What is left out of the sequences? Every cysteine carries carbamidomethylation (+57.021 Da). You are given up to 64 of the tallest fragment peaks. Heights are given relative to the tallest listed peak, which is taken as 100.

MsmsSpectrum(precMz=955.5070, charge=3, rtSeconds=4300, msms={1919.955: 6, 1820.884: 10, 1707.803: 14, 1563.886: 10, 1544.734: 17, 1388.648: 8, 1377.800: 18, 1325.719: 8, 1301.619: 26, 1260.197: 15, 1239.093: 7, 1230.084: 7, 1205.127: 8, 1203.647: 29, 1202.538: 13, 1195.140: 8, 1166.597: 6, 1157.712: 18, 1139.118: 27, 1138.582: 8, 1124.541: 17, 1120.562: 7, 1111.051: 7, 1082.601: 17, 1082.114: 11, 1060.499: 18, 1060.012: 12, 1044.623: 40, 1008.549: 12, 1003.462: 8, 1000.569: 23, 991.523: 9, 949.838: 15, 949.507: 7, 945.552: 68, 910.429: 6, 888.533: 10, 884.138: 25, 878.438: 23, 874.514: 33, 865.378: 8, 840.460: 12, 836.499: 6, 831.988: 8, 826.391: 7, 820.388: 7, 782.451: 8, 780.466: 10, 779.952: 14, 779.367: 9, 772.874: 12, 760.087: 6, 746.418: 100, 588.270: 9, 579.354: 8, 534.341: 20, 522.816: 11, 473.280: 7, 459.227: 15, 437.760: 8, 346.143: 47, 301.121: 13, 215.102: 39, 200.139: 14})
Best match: DVMLENYSHLVSVGYLVAKPDVIFR, probability 99%
Mods: none; Elemental formula: C132H206N32O37S; Theoretical neutral mass: 2863.4942 Da; Error: +1.7 ppm; From protein: KRAB domain-containing protein 4 (KRBOX4, Q5JUW0); Position in protein: 35-59; Taxon: Homo sapiens; Precursor neutral mass: 2863.499 Da
Matched peaks: int. AK at 200.139; b2 at 215.102; b3 at 346.143; y7++ at 437.760; b4 at 459.227; y8++ at 473.280; y9++ at 522.816; y4 at 534.341; y10++ at 579.354; b5 at 588.270; y6 at 746.418; b14++ at 772.874; y14++ at 782.451; y15++ at 831.988; y22+++ at 840.460; b7 at 865.378; y7 at 874.514; y23+++ at 884.138; y16++ at 888.533; y8 at 945.552; p-H2O+++ at 949.507; p-NH3+++ at 949.838; y18++ at 1000.569; y9 at 1044.623; y19++ at 1082.114; y20++ at 1139.118; y10 at 1157.712; y21-NH3++ at 1195.140; b10 at 1202.538; y21++ at 1203.647; y22++ at 1260.197; b11 at 1301.619; y23++ at 1325.719; y12 at 1377.800; b12 at 1388.648; b14 at 1544.734; y14 at 1563.886; b15 at 1707.803; b16 at 1820.884; b17 at 1919.955

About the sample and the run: The material is from Homo sapiens. The sample: strain: HEK293T; material: cells; genotype: FLAG-KAP1 overexpression. Proteolysis was carried out with trypsin. Recorded with HCD fragmentation (instrument: Q Exactive).